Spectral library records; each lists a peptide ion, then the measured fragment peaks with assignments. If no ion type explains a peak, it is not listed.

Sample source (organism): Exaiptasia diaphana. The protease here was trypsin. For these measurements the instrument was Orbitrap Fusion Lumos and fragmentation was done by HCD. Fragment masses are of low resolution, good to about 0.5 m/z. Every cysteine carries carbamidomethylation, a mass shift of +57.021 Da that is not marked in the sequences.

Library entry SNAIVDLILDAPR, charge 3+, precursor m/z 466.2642
[185.11]=220 (b2-NH3)
[202.14]=276 (b2)
[255.13]=243 (b3-H2O or y2-NH3)
[272.21]=258 (y2)
[273.11]=346 (b3)
[343.25]=837 (y3)
[369.21]=255 (b4-NH3)
[386.27]=275 (b4)
[458.22]=883 (y4)
[459.24]=219 (y4 iso1)
[485.36]=155 (b5)
[571.36]=1000 (y5)
[572.32]=335 (y5 iso1)
[600.34]=188 (b6)
[684.45]=163 (y6)
Confidence in the match: very high